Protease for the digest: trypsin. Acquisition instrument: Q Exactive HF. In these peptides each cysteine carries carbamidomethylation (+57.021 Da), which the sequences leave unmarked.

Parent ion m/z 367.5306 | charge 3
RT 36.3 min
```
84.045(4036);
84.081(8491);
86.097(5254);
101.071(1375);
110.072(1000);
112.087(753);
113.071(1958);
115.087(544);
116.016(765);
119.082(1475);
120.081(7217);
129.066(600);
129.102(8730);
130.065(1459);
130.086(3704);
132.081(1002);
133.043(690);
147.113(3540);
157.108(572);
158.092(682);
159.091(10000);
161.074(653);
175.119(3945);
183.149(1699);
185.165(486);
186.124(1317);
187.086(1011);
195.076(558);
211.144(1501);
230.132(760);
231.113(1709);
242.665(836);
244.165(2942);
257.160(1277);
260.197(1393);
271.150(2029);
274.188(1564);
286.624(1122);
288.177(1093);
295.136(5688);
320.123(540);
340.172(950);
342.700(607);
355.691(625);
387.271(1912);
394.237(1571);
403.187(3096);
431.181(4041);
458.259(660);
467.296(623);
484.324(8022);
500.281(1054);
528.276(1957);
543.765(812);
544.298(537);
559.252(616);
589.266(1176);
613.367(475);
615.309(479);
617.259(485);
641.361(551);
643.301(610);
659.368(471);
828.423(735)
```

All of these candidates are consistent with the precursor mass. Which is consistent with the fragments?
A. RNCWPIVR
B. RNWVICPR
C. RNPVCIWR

The peptide is RNCWPIVR (A). Matched b and y ions per candidate: 8 for A, 2 for B and 2 for C.

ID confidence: almost certain
Marked peaks: 159.091 imm W | 484.324 y4 | 86.097 imm L/I | 431.181 b3 | 175.119 y1 | 403.187 a3 | 271.150 b2 | 387.271 y3 | 274.188 y2 | 257.160 y2-17 | 589.266 a4 | 242.665 y4^2 | 112.087 imm R-17 | 133.043 imm C(cam) | 158.092 y1-17 | 467.296 y4-17 | 157.108 y1-18 | 617.259 b4